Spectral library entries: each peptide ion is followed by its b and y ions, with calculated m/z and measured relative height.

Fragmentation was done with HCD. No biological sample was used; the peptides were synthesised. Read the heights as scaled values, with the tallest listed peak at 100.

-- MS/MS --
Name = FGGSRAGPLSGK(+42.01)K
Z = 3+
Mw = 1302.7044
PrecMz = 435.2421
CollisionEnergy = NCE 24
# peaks
- 147.1128   2% [y1]
- 205.0972   6% [b2]
- 336.2080   2% [y6^2]
- 365.6852   2% [b8^2]
- 374.2398   2% [y3]
- 461.2718   8% [y4]
- 521.8038   2% [y10^2]
- 550.3146   35% [y11^2]
- 574.3559   2% [y5]
- 578.8253   100% [y12^2]
- 633.3104   3% [b7]

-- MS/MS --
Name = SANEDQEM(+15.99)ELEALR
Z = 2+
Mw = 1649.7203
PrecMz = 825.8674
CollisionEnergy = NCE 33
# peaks
- 159.0764   39% [b2]
- 175.1190   67% [y1]
- 273.1194   30% [b3]
- 288.2030   40% [y2]
- 359.2401   100% [y3]
- 402.1619   21% [b4]
- 488.2827   83% [y4]
- 503.7473   1% [y8^2]
- 517.1889   15% [b5]
- 567.7766   2% [y9^2]
- 601.3668   59% [y5]
- 645.2474   5% [b6]
- 730.4094   54% [y6]
- 746.8328   3% [y12^2]
- 774.2900   5% [b7]
- 877.4448   51% [y7]
- 921.3254   1% [b8]
- 1006.4874   52% [y8]
- 1050.3680   2% [b9]
- 1134.5459   34% [y9]
- 1163.4521   1% [b10]
- 1249.5729   48% [y10]
- 1378.6155   17% [y11]
- 1492.6584   4% [y12]

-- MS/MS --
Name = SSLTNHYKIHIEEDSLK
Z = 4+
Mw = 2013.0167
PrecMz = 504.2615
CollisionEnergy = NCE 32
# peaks
- 147.1128   31% [y1]
- 175.0713   29% [b2]
- 260.1969   4% [y2]
- 347.2289   17% [y3]
- 417.2162   3% [y7^2]
- 462.2558   5% [y4]
- 466.2352   2% [b8^2]
- 485.7456   17% [y8^2]
- 504.5999   21% [y12^3]
- 542.2877   7% [y9^2]
- 542.6143   18% [y13^3]
- 556.6057   1% [b14^3]
- 576.2968   66% [y14^3]
- 591.2985   11% [y5]
- 606.3351   9% [y10^2]
- 613.9915   100% [y15^3]
- 643.0022   53% [y16^3]
- 687.8668   18% [y11^2]
- 720.3410   24% [y6]
- 756.3963   15% [y12^2]
- 776.8914   1% [b13^2]
- 813.4177   9% [y13^2]
- 833.4251   21% [y7]
- 834.4048   12% [b14^2]
- 863.9416   9% [y14^2]
- 877.9208   1% [b15^2]
- 970.4840   7% [y8]
- 1083.5681   3% [y9]
- 1211.6631   2% [y10]

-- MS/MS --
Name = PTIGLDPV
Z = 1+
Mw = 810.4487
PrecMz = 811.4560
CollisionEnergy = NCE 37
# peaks
- 199.1077   47% [b2]
- 215.1390   83% [y2]
- 312.1918   17% [b3]
- 330.1660   20% [y3]
- 369.2133   55% [b4]
- 482.2973   12% [b5]
- 500.2715   17% [y5]
- 597.3243   100% [b6]

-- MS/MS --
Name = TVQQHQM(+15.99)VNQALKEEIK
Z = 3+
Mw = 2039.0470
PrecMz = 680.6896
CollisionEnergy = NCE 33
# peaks
- 147.1128   100% [y1]
- 201.1234   100% [b2]
- 260.1969   96% [y2]
- 329.1819   21% [b3]
- 389.2395   12% [y3]
- 415.7527   8% [y7^2]
- 435.2003   25% [b7^2]
- 457.2405   8% [b4]
- 518.2820   33% [y4]
- 536.8035   12% [y9^2]
- 541.7560   17% [b9^2]
- 594.2994   21% [b5]
- 605.7853   12% [b10^2]
- 641.3038   21% [b11^2]
- 646.3770   38% [y5]
- 659.8554   8% [y11^2]
- 722.3580   17% [b6]
- 759.4611   46% [y6]
- 792.4141   46% [y13^2]
- 826.4147   12% [b14^2]
- 830.4982   54% [y7]
- 856.4434   25% [y14^2]
- 869.3934   17% [b7]
- 890.9360   29% [b15^2]
- 947.4780   12% [b16^2]
- 958.5568   12% [y8]
- 968.4619   17% [b8]
- 1072.5997   29% [y9]
- 1281.6005   8% [b11]

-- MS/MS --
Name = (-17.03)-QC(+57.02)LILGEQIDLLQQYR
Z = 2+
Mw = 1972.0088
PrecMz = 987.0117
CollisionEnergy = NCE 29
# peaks
- 175.1190   13% [y1]
- 272.0699   19% [b2]
- 338.1823   12% [y2]
- 385.1540   100% [b3]
- 466.2408   18% [y3]
- 498.2381   76% [b4]
- 594.2994   33% [y4]
- 611.3221   29% [b5]
- 668.3436   15% [b6]
- 707.3835   17% [y5]
- 797.3862   6% [b7]
- 820.4676   16% [y6]
- 935.4945   39% [y7]
- 1038.5288   8% [b9]
- 1048.5786   27% [y8]
- 1176.6372   26% [y9]
- 1305.6797   11% [y10]
- 1362.7012   84% [y11]
- 1475.7853   34% [y12]

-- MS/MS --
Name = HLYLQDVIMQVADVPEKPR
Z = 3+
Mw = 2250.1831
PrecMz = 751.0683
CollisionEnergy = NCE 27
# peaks
- 175.1190   2% [y1]
- 251.1503   49% [b2]
- 272.1717   12% [y2]
- 313.6847   18% [y5^2]
- 363.2189   21% [y6^2]
- 385.6952   6% [b6^2]
- 400.2667   8% [y3]
- 414.2136   11% [b3]
- 420.7323   5% [y7^2]
- 435.2294   17% [b7^2]
- 456.2509   14% [y8^2]
- 491.7715   40% [b8^2]
- 505.7851   10% [y9^2]
- 527.2977   9% [b4]
- 529.3093   2% [y4]
- 557.2917   20% [b9^2]
- 569.8144   8% [y10^2]
- 621.3210   12% [b10^2]
- 626.3621   100% [y5]
- 635.3347   18% [y11^2]
- 655.3562   7% [b5]
- 670.8552   21% [b11^2]
- 691.8766   5% [y12^2]
- 706.3738   5% [b12^2]
- 725.4304   33% [y6]
- 741.4109   5% [y13^2]
- 763.8872   2% [b13^2]
- 770.3832   22% [b6]
- 798.9243   3% [y14^2]
- 813.4214   9% [b14^2]
- 840.4574   41% [y7]
- 862.9536   7% [y15^2]
- 869.4516   55% [b7]
- 911.4945   79% [y8]
- 919.4957   16% [y16^2]
- 982.5356   70% [b8]
- 1001.0273   58% [y17^2]
- 1010.5629   34% [y9]
- 1057.5693   15% [y18^2]
- 1113.5762   22% [b9]
- 1138.6215   18% [y10]
- 1241.6348   18% [b10]
- 1269.6620   16% [y11]
- 1340.7031   5% [b11]
- 1382.7461   4% [y12]
- 1526.7672   7% [b13]
- 1625.8356   3% [b14]

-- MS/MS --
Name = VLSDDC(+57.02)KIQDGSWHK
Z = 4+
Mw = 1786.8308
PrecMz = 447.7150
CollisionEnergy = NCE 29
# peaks
- 147.1128   53% [y1]
- 213.1598   44% [b2]
- 279.1452   6% [y4^2]
- 284.1717   27% [y2]
- 307.6559   31% [y5^2]
- 420.2047   31% [y10^3]
- 429.1987   11% [y7^2]
- 458.5471   12% [y11^3]
- 470.2510   17% [y3]
- 485.7407   11% [y8^2]
- 496.8894   11% [y12^3]
- 525.9001   50% [y13^3]
- 549.7881   22% [y9^2]
- 557.2831   16% [y4]
- 563.5947   11% [y14^3]
- 614.3045   52% [y5]
- 629.8035   70% [y10^2]
- 687.3170   100% [y11^2]
- 729.3315   50% [y6]
- 744.8304   100% [y12^2]
- 788.3464   95% [y13^2]
- 857.3900   28% [y7]
- 970.4741   22% [y8]

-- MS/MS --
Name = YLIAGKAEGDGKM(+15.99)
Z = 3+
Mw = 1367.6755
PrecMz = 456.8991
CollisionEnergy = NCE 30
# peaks
- 166.0532   40% [y1]
- 277.1547   51% [b2]
- 294.1482   8% [y2]
- 351.1697   19% [y3]
- 390.2387   4% [b3]
- 426.2000   12% [y8^2]
- 454.7108   42% [y9^2]
- 466.1966   3% [y4]
- 490.2293   100% [y10^2]
- 523.2181   17% [y5]
- 538.2745   5% [b11^2]
- 546.7713   95% [y11^2]
- 603.3134   13% [y12^2]
- 652.2607   15% [y6]
- 723.2978   35% [y7]
- 908.4142   16% [y9]
- 979.4513   12% [y10]

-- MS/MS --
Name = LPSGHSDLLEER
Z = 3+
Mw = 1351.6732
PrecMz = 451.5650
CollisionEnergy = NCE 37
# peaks
- 175.1190   46% [y1]
- 211.1441   4% [b2]
- 304.1616   70% [y2]
- 347.6614   6% [b7^2]
- 433.2041   44% [y3]
- 499.7487   30% [y8^2]
- 528.2595   8% [y9^2]
- 546.2882   48% [y4]
- 571.7755   21% [y10^2]
- 620.3018   11% [y11^2]
- 659.3723   63% [y5]
- 694.3155   13% [b7]
- 774.3992   37% [y6]
- 807.3995   4% [b8]
- 861.4312   100% [y7]
- 998.4902   9% [y8]
- 1055.5116   13% [y9]
- 1142.5437   14% [y10]

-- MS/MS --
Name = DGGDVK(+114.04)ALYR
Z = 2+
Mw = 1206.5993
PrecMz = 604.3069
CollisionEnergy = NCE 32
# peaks
- 173.0557   17% [b2]
- 175.1190   21% [y1]
- 230.0771   20% [b3]
- 338.1823   36% [y2]
- 345.1041   60% [b4]
- 382.7243   10% [y5^2]
- 432.2585   17% [y6^2]
- 444.1725   10% [b5]
- 451.2664   32% [y3]
- 489.7720   17% [y7^2]
- 518.2827   9% [y8^2]
- 522.3035   99% [y4]
- 546.7935   7% [y9^2]
- 686.3104   6% [b6]
- 757.3475   3% [b7]
- 764.4413   100% [y5]
- 863.5098   30% [y6]
- 870.4316   3% [b8]
- 978.5367   14% [y7]
- 1033.4949   1% [b9]
- 1035.5582   8% [y8]
- 1092.5796   2% [y9]

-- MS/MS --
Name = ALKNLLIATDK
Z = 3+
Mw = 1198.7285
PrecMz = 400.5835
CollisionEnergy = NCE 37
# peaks
- 147.1128   69% [y1]
- 185.1284   39% [b2]
- 262.1397   100% [y2]
- 313.2234   27% [b3]
- 363.1874   74% [y3]
- 427.2664   46% [b4]
- 434.2245   91% [y4]
- 540.3504   58% [b5]
- 547.3086   47% [y5]
- 653.4344   12% [b6]
- 660.3926   2% [y6]
- 773.4767   1% [y7]
- 887.5197   1% [y8]

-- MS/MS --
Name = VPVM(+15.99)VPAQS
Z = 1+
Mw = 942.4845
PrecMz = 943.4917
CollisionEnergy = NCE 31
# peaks
- 197.1284   8% [b2]
- 234.1084   2% [y2]
- 296.1969   6% [b3]
- 402.1983   44% [y4]
- 443.2323   100% [b4]
- 501.2667   10% [y5]
- 542.3007   55% [b5]
- 639.3535   3% [b6]
- 710.3906   6% [b7]
- 844.4233   3% [y8]